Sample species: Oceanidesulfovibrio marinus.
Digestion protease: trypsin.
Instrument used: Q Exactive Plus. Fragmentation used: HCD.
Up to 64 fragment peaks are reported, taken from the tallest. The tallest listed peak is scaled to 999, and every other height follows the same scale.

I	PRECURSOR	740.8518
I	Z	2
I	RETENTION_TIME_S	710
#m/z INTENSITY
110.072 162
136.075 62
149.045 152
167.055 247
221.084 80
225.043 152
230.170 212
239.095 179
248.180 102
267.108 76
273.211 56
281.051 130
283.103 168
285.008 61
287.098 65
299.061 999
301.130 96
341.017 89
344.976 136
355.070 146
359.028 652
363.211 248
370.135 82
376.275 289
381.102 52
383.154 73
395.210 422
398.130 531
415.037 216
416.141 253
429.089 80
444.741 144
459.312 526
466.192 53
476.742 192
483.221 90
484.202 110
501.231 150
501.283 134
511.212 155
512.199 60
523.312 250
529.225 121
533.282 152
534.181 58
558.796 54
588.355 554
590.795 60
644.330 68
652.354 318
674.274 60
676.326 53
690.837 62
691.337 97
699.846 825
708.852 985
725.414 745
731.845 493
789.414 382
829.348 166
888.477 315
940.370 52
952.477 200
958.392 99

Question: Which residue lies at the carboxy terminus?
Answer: Lysine, symbol K.

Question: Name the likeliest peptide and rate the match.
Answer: EGNDLYHEM(ox)K(tmt) (confident)

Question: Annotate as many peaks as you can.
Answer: y1 (376.275), y2 (523.312), y3 (652.354), y4 (789.414), y5 (952.477), y5++ (476.742), y6++ (533.282), y7++ (590.795), y9++ (676.326), b4 (416.141), b5 (529.225), b7 (829.348), b8 (958.392), y2-CH4SO (459.312), y3-CH4SO (588.355), y4-CH4SO (725.414), y5-CH4SO (888.477), y5-CH4SO++ (444.741), y6-CH4SO++ (501.283), y7-CH4SO++ (558.796), y9-CH4SO++ (644.330), b3-H2O (283.103), b4-H2O (398.130), b5-H2O (511.212), b5-NH3 (512.199), b6-H2O (674.274), a5 (501.231), parent-CH4SO++ (708.852), parent-H2O++ (731.845), GND internal (287.098), H immonium (110.072), Y immonium (136.075), intact tag (230.170)

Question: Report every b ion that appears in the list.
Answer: b4, b5, b7 and b8.

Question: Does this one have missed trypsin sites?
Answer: None were missed.

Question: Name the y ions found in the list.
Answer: y1, y2, y3, y4, y5, y6, y7 and y9.